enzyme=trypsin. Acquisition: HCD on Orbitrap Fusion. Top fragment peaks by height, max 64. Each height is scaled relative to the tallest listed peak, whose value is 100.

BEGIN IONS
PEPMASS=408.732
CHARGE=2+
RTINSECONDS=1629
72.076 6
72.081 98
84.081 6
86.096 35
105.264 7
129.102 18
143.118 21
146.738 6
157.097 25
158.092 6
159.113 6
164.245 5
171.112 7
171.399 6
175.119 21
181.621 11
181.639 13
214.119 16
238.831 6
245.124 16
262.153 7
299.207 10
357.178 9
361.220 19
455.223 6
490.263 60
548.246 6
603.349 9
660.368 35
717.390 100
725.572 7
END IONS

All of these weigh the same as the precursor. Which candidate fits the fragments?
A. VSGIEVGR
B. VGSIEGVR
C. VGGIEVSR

Answer: C
Compare the matched b and y ions: 2 for A, 4 for B and 9 for C.

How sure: 99%
Peaks accounted for: {"72.081": "imm(V)", "86.096": "imm(L/I)", "129.102": "a2", "143.118": "int. GI-CO", "157.097": "b2", "158.092": "y1-NH3", "171.112": "int. GI", "175.119": "y1", "214.119": "b3", "245.124": "y2-NH3", "262.153": "y2", "357.178": "int. GGIE", "361.220": "y3", "490.263": "y4", "603.349": "y5", "660.368": "y6", "717.390": "y7"}